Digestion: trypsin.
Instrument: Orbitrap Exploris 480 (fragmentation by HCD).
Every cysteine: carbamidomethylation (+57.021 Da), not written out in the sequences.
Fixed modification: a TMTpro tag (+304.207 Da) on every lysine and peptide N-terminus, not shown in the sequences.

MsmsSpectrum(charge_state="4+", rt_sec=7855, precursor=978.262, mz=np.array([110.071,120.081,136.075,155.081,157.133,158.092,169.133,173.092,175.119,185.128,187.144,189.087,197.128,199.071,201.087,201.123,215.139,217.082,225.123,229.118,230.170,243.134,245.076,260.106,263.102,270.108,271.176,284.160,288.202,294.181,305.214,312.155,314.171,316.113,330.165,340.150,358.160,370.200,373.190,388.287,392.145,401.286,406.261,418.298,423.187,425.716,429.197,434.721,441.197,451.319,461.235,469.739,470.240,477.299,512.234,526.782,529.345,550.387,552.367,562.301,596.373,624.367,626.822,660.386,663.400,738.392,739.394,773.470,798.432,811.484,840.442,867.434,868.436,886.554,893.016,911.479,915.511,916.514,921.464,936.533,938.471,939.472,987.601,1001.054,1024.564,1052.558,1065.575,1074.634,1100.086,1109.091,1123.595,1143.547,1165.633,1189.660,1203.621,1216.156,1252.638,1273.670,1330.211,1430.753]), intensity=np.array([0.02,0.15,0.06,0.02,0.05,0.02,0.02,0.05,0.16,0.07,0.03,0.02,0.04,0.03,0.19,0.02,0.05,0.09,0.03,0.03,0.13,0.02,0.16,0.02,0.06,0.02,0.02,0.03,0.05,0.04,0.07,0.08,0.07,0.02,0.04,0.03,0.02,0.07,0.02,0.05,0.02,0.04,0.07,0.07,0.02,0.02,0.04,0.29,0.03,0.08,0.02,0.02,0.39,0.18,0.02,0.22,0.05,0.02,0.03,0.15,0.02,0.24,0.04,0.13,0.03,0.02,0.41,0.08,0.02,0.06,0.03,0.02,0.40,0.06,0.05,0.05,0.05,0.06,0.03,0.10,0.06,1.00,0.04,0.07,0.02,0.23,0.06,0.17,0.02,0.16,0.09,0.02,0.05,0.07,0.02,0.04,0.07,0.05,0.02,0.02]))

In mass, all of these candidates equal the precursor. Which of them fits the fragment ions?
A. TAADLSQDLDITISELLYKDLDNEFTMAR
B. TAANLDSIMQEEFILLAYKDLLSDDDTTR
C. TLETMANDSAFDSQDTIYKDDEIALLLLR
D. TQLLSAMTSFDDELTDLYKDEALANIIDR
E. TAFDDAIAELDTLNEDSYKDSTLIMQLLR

Candidate E: TAFDDAIAELDTLNEDSYKDSTLIMQLLR.

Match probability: 0.99
Annotated peaks: [(175.119, "y1"), (288.202, "y2"), (401.286, "y3"), (529.345, "y4"), (660.386, "y5"), (773.470, "y6"), (886.554, "y7"), (987.601, "y8"), (1074.634, "y9"), (1189.660, "y10"), (811.484, "y11(2+)"), (893.016, "y12(2+)"), (936.533, "y13(2+)"), (406.261, "b1"), (477.299, "b2"), (624.367, "b3"), (739.394, "b4"), (158.092, "y1-17"), (271.176, "y2-17"), (596.373, "a3"), (312.155, "int LDT-18"), (314.171, "int IAE"), (330.165, "int LDT"), (340.150, "int ELD-18"), (358.160, "int ELD"), (373.190, "int IMQ"), (429.197, "int AELD"), (798.432, "int DSYK"), (120.081, "imm(F)"), (136.075, "imm(Y)"), (305.214, "whole tag")]